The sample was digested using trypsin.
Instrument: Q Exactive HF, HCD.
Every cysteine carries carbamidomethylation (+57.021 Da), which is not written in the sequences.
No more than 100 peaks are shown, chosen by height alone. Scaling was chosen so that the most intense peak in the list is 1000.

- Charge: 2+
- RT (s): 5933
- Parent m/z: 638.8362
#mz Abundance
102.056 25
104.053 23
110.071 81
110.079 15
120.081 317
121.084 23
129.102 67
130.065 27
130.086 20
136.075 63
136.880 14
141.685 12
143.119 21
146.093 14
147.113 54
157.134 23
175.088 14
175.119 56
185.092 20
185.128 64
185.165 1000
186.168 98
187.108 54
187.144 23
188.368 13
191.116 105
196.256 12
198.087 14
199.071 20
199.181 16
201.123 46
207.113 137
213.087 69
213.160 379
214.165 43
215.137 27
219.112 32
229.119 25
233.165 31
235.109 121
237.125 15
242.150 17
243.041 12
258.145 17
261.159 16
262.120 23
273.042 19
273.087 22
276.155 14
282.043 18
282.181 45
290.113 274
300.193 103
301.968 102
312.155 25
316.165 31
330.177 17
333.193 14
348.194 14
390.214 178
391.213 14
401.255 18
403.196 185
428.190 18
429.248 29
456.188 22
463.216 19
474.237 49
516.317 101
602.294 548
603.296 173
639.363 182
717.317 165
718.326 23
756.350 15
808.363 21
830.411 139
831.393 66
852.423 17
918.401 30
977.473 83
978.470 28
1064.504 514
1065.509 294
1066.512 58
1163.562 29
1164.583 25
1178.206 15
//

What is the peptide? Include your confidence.
IVSFLDPDGWK
Conf.: strong

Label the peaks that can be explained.
147.113	y1 +K
333.193	y2 +W
390.214	y3 +G
602.294	y5 +PD
717.317	y6 +D
830.411	y7 +L
977.473	y8 +F
1064.504	y9 +S
213.160	b2 +IV
300.193	b3 +S
129.102	y1-H2O
130.086	y1-NH3
316.165	y2-NH3
282.181	b3-H2O
429.248	b4-H2O
185.165	a2
185.092	internal DP-CO
187.108	internal VS
201.123	internal LD-CO
207.113	internal SF-CO
213.087	internal DP
229.119	internal LD
233.165	internal FL-CO
235.109	internal SF
261.159	internal FL
348.194	internal SFL
456.188	internal PDGW
463.216	internal SFLD
120.081	F immonium
121.084	F immonium M+1
186.168	a2 M+1
214.165	b2 M+1
391.213	y3 M+1
603.296	y5 M+1
718.326	y6 M+1
978.470	y8 M+1
1065.509	y9 M+1
1066.512	y9 M+2